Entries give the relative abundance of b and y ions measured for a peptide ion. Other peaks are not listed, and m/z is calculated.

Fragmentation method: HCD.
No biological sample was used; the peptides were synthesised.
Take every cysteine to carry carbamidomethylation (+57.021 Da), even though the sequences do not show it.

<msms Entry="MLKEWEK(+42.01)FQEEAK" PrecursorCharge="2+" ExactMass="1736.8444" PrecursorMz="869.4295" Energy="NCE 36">
<Mz>147.113 218.150 245.132 347.193 476.235 502.269 604.294 751.362 921.468 1050.510 1236.589 1365.632</Mz>
<abundance>72 77 28 18 42 89 52 100 89 25 100 79</abundance>
<assignment>"y1" "y2" "b2" "y3" "y4" "b4" "y5" "y6" "y7" "y8" "y9" "y10"</assignment>
</msms>

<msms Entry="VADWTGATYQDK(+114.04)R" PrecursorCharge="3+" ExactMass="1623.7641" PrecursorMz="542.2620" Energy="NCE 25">
<Mz>171.113 175.119 209.132 266.646 286.140 330.675 412.206 417.257 462.730 472.219 498.249 526.760 532.284 573.267 577.283 630.288 660.342 670.323 701.325 727.837 763.355 802.373 823.406 924.453 995.490 1052.512 1153.560</Mz>
<abundance>52 8 5 1 19 2 14 28 10 4 6 15 33 4 52 4 52 37 6 100 81 6 35 31 9 33 15</abundance>
<assignment>"b2" "y1" "y2²⁺" "y3²⁺" "b3" "y4²⁺" "y5²⁺" "y2" "y6²⁺" "b4" "y7²⁺" "y8²⁺" "y3" "b5" "y9²⁺" "b6" "y4" "y10²⁺" "b7" "y11²⁺" "y12²⁺" "b8" "y5" "y6" "y7" "y8" "y9"</assignment>
</msms>

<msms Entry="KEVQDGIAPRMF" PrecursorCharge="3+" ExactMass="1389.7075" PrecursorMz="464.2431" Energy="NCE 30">
<Mz>166.086 243.140 258.145 275.644 300.653 311.163 329.164 357.213 453.228 485.272 550.281 600.299 613.322 621.318 657.320 734.402 770.404 791.423</Mz>
<abundance>10 3 2 21 8 12 5 9 5 7 100 6 1 70 43 5 19 2</abundance>
<assignment>"y1" "b4²⁺" "b2" "y4²⁺" "b5²⁺" "y5²⁺" "b6²⁺" "b3" "y3" "b4" "y4" "b5" "b11²⁺" "y5" "b6" "y6" "b7" "y7"</assignment>
</msms>

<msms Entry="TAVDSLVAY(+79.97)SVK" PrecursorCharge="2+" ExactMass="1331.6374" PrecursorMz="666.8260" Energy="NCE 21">
<Mz>147.113 173.092 246.181 272.160 333.213 387.187 474.219 576.243 580.784 587.304 616.302 647.280 686.372 746.348 757.409 859.432 946.465 1000.439 1061.491 1160.560</Mz>
<abundance>9 64 3 38 14 28 13 34 89 37 7 77 29 100 11 25 42 7 93 44</abundance>
<assignment>"y1" "b2" "y2" "b3" "y3" "b4" "b5" "y4" "y10²⁺" "b6" "y11²⁺" "y5" "b7" "y6" "b8" "y7" "y8" "b9" "y9" "y10"</assignment>
</msms>

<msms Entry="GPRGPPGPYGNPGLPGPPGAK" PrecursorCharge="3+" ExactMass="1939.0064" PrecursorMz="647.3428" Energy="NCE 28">
<Mz>147.113 155.081 233.132 310.169 312.179 358.696 372.224 440.227 445.758 465.257 468.738 469.277 525.759 526.298 562.310 574.286 602.797 612.822 619.331 623.351 659.339 661.349 736.435 793.457 879.447 890.509 936.469 1004.552 1050.512 1061.574 1204.586 1224.637 1317.670</Mz>
<abundance>3 11 4 2 21 9 2 5 24 2 6 10 16 7 2 4 13 1 18 100 14 2 7 9 6 39 11 3 26 4 4 2 6</abundance>
<assignment>"y1" "b2" "b5²⁺" "b7²⁺" "y7²⁺" "b8²⁺" "y4" "b9²⁺" "y10²⁺" "b5" "b10²⁺" "y5" "b11²⁺" "y6" "b6" "b12²⁺" "b13²⁺" "y13²⁺" "b7" "y7" "b14²⁺" "y14²⁺" "y8" "y9" "b9" "y10" "b10" "y11" "b11" "y12" "b13" "y13" "b14"</assignment>
</msms>

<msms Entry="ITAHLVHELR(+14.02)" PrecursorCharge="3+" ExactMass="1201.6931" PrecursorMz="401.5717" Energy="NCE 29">
<Mz>189.135 215.139 284.664 302.219 334.198 390.740 423.235 431.261 459.269 494.788 536.319 545.312 568.320 667.389 780.473 917.532</Mz>
<abundance>24 10 22 39 2 9 22 23 87 37 6 55 70 100 83 7</abundance>
<assignment>"y1" "b2" "y4²⁺" "y2" "y5²⁺" "y6²⁺" "b4" "y3" "y7²⁺" "y8²⁺" "b5" "y9²⁺" "y4" "y5" "y6" "y7"</assignment>
</msms>

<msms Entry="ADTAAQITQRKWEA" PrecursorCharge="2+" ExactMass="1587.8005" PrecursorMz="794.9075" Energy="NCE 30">
<Mz>288.119 359.156 405.177 430.193 533.272 558.252 580.315 592.823 615.833 671.336 685.862 689.373 750.384 759.389 772.384 817.432 918.479 1031.563 1056.543 1159.622 1184.638 1230.659</Mz>
<abundance>9 48 17 39 13 30 17 9 22 22 74 22 74 35 9 22 100 57 13 57 30 26</abundance>
<assignment>"b3" "b4" "y3" "b5" "y4" "b6" "y9²⁺" "b11²⁺" "y10²⁺" "b7" "b12²⁺" "y5" "b13²⁺" "y13²⁺" "b8" "y6" "y7" "y8" "b10" "y9" "b11" "y10"</assignment>
</msms>

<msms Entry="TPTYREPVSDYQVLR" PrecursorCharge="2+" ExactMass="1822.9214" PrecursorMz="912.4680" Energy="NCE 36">
<Mz>175.119 199.108 288.203 300.155 423.211 472.745 515.330 573.775 619.320 678.393 719.336 748.362 762.894 793.420 813.418 861.944 880.452 944.484 979.521 1031.516 1076.573 1146.543 1205.616 1309.606 1437.664 1536.733</Mz>
<abundance>56 16 5 4 4 4 4 12 12 100 5 12 7 4 4 11 12 7 4 5 79 47 33 9 9 4</abundance>
<assignment>"y1" "b2" "y2" "b3" "b7²⁺" "b8²⁺" "y4" "b10²⁺" "b5" "y5" "b12²⁺" "b6" "y12²⁺" "y6" "y13²⁺" "y14²⁺" "y7" "b8" "y8" "b9" "y9" "b10" "y10" "b11" "b12" "b13"</assignment>
</msms>

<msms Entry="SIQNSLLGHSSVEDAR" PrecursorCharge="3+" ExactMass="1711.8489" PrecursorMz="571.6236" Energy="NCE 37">
<Mz>175.119 201.123 246.156 329.182 361.183 443.225 450.712 479.223 490.226 535.765 589.294 592.307 635.823 676.326 692.844 756.874 763.358 900.417 957.438 1070.522 1183.607 1270.639</Mz>
<abundance>10 23 100 4 8 3 13 10 7 12 6 4 5 18 5 2 42 14 43 17 4 3</abundance>
<assignment>"y1" "b2" "y2" "b3" "y3" "b4" "y8²⁺" "y9²⁺" "y4" "y10²⁺" "y5" "y11²⁺" "y12²⁺" "y6" "y13²⁺" "y14²⁺" "y7" "y8" "y9" "y10" "y11" "y12"</assignment>
</msms>

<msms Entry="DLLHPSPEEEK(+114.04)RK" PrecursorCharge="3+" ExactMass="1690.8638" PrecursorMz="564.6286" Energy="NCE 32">
<Mz>147.113 229.118 273.180 337.701 342.202 402.222 479.261 515.270 545.352 558.786 607.312 674.394 675.842 732.384 803.437 889.441 932.480 1029.532 1116.564 1213.617</Mz>
<abundance>9 20 4 5 2 4 13 62 6 18 100 8 28 6 8 3 3 18 9 9</abundance>
<assignment>"y1" "b2" "y3²⁺" "y4²⁺" "b3" "y5²⁺" "b4" "y7²⁺" "y3" "y8²⁺" "y9²⁺" "y4" "y10²⁺" "y11²⁺" "y5" "b8" "y6" "y7" "y8" "y9"</assignment>
</msms>

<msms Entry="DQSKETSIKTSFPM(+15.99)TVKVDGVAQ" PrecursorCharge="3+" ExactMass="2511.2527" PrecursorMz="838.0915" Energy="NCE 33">
<Mz>147.076 218.114 244.093 317.182 331.125 445.217 559.788 580.803 588.262 654.337 676.838 689.310 716.394 776.342 815.462 849.406 889.426 916.510 1017.521 1091.575 1160.598 1352.669</Mz>
<abundance>100 54 50 4 13 12 9 10 15 10 9 12 11 10 7 7 16 14 8 8 15 6</abundance>
<assignment>"y1" "y2" "b2" "y3" "b3" "b8²⁺" "b10²⁺" "y11²⁺" "b5" "y12²⁺" "b12²⁺" "b6" "y7" "b7" "y8" "b15²⁺" "b8" "y9" "b9" "y20²⁺" "y11" "b12"</assignment>
</msms>

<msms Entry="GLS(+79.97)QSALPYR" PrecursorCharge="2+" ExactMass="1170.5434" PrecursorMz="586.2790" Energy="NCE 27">
<Mz>171.113 175.119 310.182 338.111 338.182 435.235 548.319 553.202 619.356 706.388 834.447 1001.445</Mz>
<abundance>9 7 7 4 3 100 32 2 37 50 11 7</abundance>
<assignment>"b2" "y1" "y5²⁺" "b3" "y2" "y3" "y4" "b5" "y5" "y6" "y7" "y8"</assignment>
</msms>

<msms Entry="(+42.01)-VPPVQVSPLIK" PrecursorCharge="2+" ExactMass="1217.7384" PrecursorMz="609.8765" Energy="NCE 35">
<Mz>147.113 239.139 260.197 470.334 490.811 539.337 557.366 656.434 784.493 883.561 980.614</Mz>
<abundance>18 1 9 7 15 100 5 5 9 5 10</abundance>
<assignment>"y1" "b2" "y2" "y4" "y9²⁺" "y10²⁺" "y5" "y6" "y7" "y8" "y9"</assignment>
</msms>

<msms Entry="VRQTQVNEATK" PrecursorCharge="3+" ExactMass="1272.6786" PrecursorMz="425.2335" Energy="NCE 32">
<Mz>147.113 243.145 248.160 256.177 307.174 319.198 384.235 448.240 485.283 562.283 613.342 661.352 712.410 789.410</Mz>
<abundance>30 10 55 24 10 47 26 30 46 89 100 54 9 4</abundance>
<assignment>"y1" "b4²⁺" "y2" "b2" "b5²⁺" "y3" "b3" "y4" "b4" "y5" "b5" "y6" "b6" "y7"</assignment>
</msms>